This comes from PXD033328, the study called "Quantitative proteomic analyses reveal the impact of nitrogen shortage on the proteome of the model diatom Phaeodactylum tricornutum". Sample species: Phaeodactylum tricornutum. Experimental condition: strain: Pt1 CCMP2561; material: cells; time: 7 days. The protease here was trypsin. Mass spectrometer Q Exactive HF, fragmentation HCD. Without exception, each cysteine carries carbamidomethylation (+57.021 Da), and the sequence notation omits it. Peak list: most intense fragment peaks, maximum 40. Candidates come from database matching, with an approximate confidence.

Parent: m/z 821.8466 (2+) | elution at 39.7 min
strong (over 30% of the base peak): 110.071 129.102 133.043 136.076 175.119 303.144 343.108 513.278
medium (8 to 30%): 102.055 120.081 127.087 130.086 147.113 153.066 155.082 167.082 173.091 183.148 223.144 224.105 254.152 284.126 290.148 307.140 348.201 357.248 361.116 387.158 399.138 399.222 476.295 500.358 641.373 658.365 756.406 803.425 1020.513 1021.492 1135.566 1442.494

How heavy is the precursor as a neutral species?
1641.679 Da. Working: subtract the proton mass 1.00728 from the m/z, then multiply by 2.

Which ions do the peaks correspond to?
a1 102.055, Imm-H 110.071, Imm-F 120.081, Imm-C(cam) 133.043, Imm-Y 136.076, a2 173.091, y2 303.144, b3-H2O 343.108, int(PIH) 348.201, b3 361.116, int(KPIH) 476.295, y4 513.278, y5 641.373, y6 756.406, y8 1020.513

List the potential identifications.
EACM(ox)DTYDKPIHF (secure, 99%)

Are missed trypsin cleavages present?
None present.

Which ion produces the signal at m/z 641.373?
That's y5 at m/z 641.373, in other words the last 5 residues (KPIHF), charge 1+.

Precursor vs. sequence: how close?
By calculation the m/z is 821.8474, which means an error of -1.0 ppm.